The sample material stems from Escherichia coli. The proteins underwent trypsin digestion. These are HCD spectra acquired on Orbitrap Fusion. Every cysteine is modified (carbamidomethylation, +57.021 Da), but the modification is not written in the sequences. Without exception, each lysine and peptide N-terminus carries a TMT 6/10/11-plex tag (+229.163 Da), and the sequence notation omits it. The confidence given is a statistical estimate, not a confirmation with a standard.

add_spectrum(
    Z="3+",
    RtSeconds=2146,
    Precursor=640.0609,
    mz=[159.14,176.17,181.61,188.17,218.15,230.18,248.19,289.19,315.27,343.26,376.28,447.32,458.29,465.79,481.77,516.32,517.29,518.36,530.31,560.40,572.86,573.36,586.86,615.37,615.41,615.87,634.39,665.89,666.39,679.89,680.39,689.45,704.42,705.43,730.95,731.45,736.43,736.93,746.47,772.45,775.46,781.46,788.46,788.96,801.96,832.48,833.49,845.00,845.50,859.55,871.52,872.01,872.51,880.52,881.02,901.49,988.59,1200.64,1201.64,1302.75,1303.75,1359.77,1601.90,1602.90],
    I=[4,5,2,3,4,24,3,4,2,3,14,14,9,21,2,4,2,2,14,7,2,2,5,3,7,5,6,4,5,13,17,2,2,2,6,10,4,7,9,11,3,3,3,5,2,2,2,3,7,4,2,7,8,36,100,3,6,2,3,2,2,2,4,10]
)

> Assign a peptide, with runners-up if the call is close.
LDKDELGEIAK (prob. 0.99)

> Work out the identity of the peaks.
a1 (315.27); b1 (343.26); y1 (376.28); y2 (447.32); b2 (458.29); b4²⁺ (465.79); b5²⁺ (530.31); y3 (560.40); b6²⁺ (586.86); b7²⁺ (615.37); precursor-NH3³⁺ (634.39); b8²⁺ (679.89); b8²⁺ M+1 (680.39); y4 (689.45); y9²⁺ (730.95); y9²⁺ M+1 (731.45); b9²⁺ (736.43); b9²⁺ M+1 (736.93); y5 (746.47); y10²⁺ (788.46); y10²⁺ M+1 (788.96); y6 (859.55); y7 (988.59)